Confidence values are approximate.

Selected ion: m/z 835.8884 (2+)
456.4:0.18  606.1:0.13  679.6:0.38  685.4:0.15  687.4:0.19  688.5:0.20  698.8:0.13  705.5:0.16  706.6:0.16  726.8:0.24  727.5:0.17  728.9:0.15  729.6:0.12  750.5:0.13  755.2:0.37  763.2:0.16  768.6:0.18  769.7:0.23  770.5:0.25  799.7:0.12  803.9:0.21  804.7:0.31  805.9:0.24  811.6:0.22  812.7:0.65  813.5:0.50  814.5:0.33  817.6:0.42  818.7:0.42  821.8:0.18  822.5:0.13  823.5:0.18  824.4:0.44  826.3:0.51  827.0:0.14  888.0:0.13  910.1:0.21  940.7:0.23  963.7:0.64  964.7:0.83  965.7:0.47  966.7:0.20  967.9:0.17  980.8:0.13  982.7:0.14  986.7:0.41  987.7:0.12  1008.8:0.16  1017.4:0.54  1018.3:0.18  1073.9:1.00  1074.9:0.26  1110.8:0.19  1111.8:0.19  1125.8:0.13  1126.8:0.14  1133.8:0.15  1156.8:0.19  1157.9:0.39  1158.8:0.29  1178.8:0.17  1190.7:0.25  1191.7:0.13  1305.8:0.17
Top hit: FAFDGM[Oxidation]FPGSFYLR
ID confidence: 75%
Observed mass: 1669.762 Da
What each peak is: 986.7 (y8), 1190.7 (y10), 1305.8 (y11), 685.4 (b6 or y5), 1133.8 (y9), 827.0 (precursor-H2O^2+), 1191.7 (y10 isotope), 987.7 (y8 isotope)

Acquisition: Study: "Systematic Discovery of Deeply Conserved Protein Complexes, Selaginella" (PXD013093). The material is from Selaginella moellendorffii. Sample details: run type: fraction series; material: green tissue; extract: native protein extract, size exclusion chromatography; fraction: SEC fraction 05. The protein sample was treated with trypsin for digestion. Instrument of acquisition: Orbitrap Fusion Lumos. The fragment scans are low resolution (about ±0.5 m/z).